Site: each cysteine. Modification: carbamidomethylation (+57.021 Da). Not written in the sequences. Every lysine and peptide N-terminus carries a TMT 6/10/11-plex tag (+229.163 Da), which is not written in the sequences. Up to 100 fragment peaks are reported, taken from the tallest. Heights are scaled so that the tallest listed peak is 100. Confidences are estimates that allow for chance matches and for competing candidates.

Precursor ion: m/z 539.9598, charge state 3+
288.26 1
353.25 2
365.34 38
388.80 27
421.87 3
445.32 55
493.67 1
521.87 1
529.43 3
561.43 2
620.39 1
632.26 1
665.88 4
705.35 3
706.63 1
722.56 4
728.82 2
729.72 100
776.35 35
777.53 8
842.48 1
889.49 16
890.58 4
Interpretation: NTMEALPACLLR 0.99
Mods: only the fixed ones | Molecular formula: C66[13C]4H121N18[15N]O20S2 | Precursor error: -0.3 ppm | Explained intensity: 65% | Protein's organism: Homo sapiens
Ions assigned: 288.26 (y2); 365.34 (y6(2+)); 388.80 (b5(2+)); 421.87 (y7(2+)); 445.32 (b2 or b6(2+)); 529.43 (b8(2+)); 561.43 (y4); 665.88 (b10(2+)); 705.35 (b4); 722.56 (b11(2+)); 776.35 (b5); 777.53 (b5 M+1); 842.48 (y7); 889.49 (b6); 890.58 (b6 M+1)

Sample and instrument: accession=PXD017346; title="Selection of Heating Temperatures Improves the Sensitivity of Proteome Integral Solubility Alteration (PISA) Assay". Organism: Homo sapiens. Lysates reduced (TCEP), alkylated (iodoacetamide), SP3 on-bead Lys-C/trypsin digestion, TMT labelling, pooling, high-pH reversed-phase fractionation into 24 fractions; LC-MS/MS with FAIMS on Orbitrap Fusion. Protein cleavage by trypsin. These are CID spectra acquired on Orbitrap Fusion. Fragment masses are of low resolution, good to about 0.5 m/z.